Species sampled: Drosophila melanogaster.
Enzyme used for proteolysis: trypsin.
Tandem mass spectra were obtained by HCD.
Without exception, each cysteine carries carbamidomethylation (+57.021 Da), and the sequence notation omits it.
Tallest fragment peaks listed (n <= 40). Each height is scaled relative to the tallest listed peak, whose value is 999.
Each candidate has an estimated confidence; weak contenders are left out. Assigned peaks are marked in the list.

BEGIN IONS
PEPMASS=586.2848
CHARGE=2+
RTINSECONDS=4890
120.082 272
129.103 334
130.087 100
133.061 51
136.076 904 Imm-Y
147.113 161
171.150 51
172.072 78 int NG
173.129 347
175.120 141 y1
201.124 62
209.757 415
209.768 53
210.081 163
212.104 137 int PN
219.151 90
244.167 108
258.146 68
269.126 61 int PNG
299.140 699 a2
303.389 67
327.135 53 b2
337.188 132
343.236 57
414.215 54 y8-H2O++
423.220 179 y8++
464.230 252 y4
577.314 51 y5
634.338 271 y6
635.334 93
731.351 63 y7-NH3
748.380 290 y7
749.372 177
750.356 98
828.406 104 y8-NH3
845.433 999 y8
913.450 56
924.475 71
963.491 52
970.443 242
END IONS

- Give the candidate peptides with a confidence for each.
  YYPNGLGTMR 99%

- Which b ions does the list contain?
  b2.

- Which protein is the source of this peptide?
  Probable cytochrome P450 12d1 proximal, mitochondrial (Cyp12d1-p, P82712), residues 387 to 396.

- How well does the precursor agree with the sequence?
  Referenced to the computed m/z of 586.2819, the error is +5.0 ppm.